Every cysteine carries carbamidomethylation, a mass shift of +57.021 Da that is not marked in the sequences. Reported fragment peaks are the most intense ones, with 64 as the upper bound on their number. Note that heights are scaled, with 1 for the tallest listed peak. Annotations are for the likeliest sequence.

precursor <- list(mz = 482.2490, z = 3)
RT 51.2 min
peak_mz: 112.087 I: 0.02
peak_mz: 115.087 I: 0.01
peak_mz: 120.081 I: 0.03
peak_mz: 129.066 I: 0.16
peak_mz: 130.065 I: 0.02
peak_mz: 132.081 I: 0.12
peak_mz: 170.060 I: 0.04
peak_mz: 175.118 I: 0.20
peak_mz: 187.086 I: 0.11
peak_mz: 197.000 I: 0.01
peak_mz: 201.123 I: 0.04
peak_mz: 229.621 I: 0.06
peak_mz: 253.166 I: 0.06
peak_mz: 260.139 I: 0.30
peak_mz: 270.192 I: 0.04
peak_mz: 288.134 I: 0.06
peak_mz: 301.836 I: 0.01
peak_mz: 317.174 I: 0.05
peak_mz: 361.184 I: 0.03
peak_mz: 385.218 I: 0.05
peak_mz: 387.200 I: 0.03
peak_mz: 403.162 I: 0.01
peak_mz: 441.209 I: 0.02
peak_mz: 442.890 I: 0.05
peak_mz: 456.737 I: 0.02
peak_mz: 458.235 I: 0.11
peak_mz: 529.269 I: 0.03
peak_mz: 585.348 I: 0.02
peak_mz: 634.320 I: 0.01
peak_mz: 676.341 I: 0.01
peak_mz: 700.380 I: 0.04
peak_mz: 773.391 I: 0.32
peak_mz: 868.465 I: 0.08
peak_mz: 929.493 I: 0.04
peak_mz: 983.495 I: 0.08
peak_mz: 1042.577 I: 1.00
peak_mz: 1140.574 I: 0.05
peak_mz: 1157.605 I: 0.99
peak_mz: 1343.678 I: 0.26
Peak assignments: {"imm(R-NH3)": 112.087, "imm(F)": 120.081, "y1": 175.118, "y4++": 229.621, "a2": 260.139, "int(IR)": 270.192, "b2": 288.134, "y3": 361.184, "int(DIR)": 385.218, "y7++": 387.200, "b3": 403.162, "y4-NH3": 441.209, "y8-NH3++": 456.737, "y4": 458.235, "y5": 529.269, "y6": 676.341, "y7": 773.391, "y8": 929.493, "y9": 1042.577, "y10-NH3": 1140.574, "y10": 1157.605, "y11": 1343.678}
Assignment: TWDIRPFAPADR
Estimated probability: 0.99
Not ruled out: nothing close
Modified residues: none; Formula: C66H97N19O18; Mass error: -0.5 ppm; Explained intensity: 80%; Cleavages seen: 10 of 11; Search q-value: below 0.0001; From protein: Uncharacterized protein (SMACR_07649, A0A8S8ZT73); Protein positions: 258-269; Order not shown by the fragments: A10-D11

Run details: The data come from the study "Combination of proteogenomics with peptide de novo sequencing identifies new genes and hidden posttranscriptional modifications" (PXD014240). The material is from Sordaria macrospora. The sample: strain: R19027 (wild type); genotype: wild type; genome: PRJNA391581; material: mycelium; time: 7 days; medium: BMM liquid medium; method: trypsin digestion, pH 8. Proteins were subjected to digestion with trypsin.